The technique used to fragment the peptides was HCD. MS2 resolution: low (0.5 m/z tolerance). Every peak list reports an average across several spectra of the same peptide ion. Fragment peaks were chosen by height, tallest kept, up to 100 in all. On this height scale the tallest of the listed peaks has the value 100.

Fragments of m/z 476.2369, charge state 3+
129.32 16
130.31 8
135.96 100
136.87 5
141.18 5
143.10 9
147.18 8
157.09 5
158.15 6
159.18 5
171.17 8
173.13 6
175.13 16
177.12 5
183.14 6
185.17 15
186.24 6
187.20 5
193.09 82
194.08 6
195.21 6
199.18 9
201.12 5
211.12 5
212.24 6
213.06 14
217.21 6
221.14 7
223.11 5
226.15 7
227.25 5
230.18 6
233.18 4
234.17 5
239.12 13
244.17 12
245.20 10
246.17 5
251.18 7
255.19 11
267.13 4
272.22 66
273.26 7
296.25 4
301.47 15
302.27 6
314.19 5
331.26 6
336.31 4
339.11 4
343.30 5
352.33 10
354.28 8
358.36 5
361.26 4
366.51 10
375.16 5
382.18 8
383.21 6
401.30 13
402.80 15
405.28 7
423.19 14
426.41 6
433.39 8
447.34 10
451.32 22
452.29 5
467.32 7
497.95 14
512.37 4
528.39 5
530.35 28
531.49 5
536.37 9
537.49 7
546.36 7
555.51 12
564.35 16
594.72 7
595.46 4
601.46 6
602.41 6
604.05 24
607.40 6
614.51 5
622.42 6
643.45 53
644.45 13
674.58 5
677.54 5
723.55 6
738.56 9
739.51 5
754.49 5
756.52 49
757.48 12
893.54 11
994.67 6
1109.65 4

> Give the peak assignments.
immonium Y 135.96, a2 193.09, y2 272.22, y5 643.45, y6 756.52, y4 530.35, y10++ 604.05, y1 175.13, y8++ 497.95, y3 401.30, y5 isotope 644.45, y9++ 555.51, y6 isotope 757.48, y2-NH3 255.19, y7 893.54, y7++ 447.34, b4 433.39, b2 221.14, y1-NH3 158.15, y8 994.67, y4 isotope 531.49, y4-H2O 512.37, b6++ 336.31, y9 1109.65

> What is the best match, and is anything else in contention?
{"GYPDTHLLEEPR": "99%"}

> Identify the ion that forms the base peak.
m/z 135.96 is identified as immonium Y, representing the immonium ion of tyrosine.

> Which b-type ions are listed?
b2, b4 and b6.

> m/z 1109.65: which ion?
The peak at m/z 1109.65 belongs to y9, i.e. the last 9 residues (DTHLLEEPR), charge 1+.